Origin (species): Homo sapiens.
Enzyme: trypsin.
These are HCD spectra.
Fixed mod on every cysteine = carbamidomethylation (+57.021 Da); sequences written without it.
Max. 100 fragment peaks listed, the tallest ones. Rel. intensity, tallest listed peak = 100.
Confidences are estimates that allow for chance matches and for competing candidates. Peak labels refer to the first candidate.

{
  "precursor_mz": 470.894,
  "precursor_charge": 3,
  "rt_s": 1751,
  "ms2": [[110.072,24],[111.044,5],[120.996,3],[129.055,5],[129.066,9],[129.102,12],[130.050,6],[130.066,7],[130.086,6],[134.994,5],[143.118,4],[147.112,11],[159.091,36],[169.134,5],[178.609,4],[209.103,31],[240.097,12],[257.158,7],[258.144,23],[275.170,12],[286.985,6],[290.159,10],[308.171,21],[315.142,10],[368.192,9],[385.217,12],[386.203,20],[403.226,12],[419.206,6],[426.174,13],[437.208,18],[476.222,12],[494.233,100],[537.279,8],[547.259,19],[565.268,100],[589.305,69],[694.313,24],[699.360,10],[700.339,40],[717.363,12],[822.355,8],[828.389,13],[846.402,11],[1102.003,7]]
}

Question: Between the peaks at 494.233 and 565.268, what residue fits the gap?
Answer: A difference of 71.035 is observed; it matches alanine (A), residue mass 71.037.

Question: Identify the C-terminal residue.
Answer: K (lysine).

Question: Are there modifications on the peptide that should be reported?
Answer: No, none to report.

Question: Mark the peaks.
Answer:
- 147.11: y1 +K
- 275.17: y2 +Q
- 403.23: y3 +Q
- 589.31: y4 +W
- 717.36: y5 +Q
- 846.40: y6 +E
- 209.10: b2 +HA
- 308.17: b3 +V
- 437.21: b4 +E
- 494.23: b5 +G
- 565.27: b6 +A
- 694.31: b7 +E
- 822.36: b8 +Q
- 129.10: y1-H2O
- 130.09: y1-NH3
- 257.16: y2-H2O
- 258.14: y2-NH3
- 385.22: y3-H2O
- 386.20: y3-NH3
- 700.34: y5-NH3
- 828.39: y6-H2O
- 290.16: b3-H2O
- 419.21: b4-H2O
- 476.22: b5-H2O
- 547.26: b6-H2O
- 129.07: int. GA
- 315.14: int. QW
- 110.07: immonium H
- 159.09: immonium W

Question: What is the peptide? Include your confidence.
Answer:
1) HAVEGAEQWQQK - 99%

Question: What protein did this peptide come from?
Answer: Lipid transferase CIDEB (CIDEB, Q9UHD4), residues 202 to 213.